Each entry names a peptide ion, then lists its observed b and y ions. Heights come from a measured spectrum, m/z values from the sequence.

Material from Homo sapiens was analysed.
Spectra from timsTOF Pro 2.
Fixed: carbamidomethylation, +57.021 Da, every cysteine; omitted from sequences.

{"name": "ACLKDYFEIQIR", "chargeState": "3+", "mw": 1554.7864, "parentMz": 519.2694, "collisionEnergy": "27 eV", "ions": {"288.203": [782, "y_2"], "403.232": [420, "y_6^2"], "416.262": [159, "y_3"], "529.346": [709, "y_4"], "588.281": [376, "b_5"], "606.325": [319, "y_9^2"], "658.388": [883, "y_5"], "662.867": [767, "y_10^2"], "751.344": [188, "b_6"], "805.457": [999, "y_6"], "898.413": [145, "b_7"], "968.520": [376, "y_7"], "1083.547": [550, "y_8"]}}

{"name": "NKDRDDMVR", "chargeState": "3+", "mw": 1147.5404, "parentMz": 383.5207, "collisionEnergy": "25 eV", "ions": {"274.187": [337, "y_2"], "396.195": [337, "y_6^2"], "453.709": [999, "y_7^2"], "517.756": [348, "y_8^2"], "520.255": [449, "y_4"], "629.300": [471, "b_5"], "635.282": [337, "y_5"], "906.410": [898, "y_7"]}}

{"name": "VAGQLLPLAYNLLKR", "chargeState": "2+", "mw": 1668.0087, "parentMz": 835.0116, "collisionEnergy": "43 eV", "ions": {"356.193": [130, "b_4"], "469.277": [109, "b_5"], "582.361": [326, "b_6"], "679.414": [250, "b_7"], "806.488": [521, "y_6"], "990.609": [109, "y_8"], "1087.662": [836, "y_9"], "1200.746": [326, "y_10"], "1313.830": [999, "y_11"], "1498.910": [130, "y_13"]}}

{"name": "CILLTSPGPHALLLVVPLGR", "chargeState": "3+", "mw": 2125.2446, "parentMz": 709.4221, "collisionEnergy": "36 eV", "ions": {"274.122": [960, "b_2"], "345.224": [287, "y_3"], "387.206": [713, "b_3"], "442.277": [403, "y_4"], "500.290": [805, "b_4"], "538.781": [581, "b_10^2"], "541.346": [472, "y_5"], "574.300": [341, "b_11^2"], "594.385": [349, "y_11^2"], "601.338": [341, "b_5"], "640.414": [519, "y_6"], "642.911": [85, "y_12^2"], "671.422": [736, "y_13^2"], "688.370": [364, "b_6"], "719.948": [999, "y_14^2"], "753.498": [589, "y_7"], "763.464": [163, "y_15^2"], "793.460": [108, "b_15^2"], "813.988": [426, "y_16^2"], "866.582": [821, "y_8"], "870.530": [333, "y_17^2"], "927.072": [581, "y_18^2"], "979.666": [170, "y_9"], "1050.703": [418, "y_10"], "1187.762": [225, "y_11"], "1284.815": [170, "y_12"], "1438.889": [263, "y_14"]}}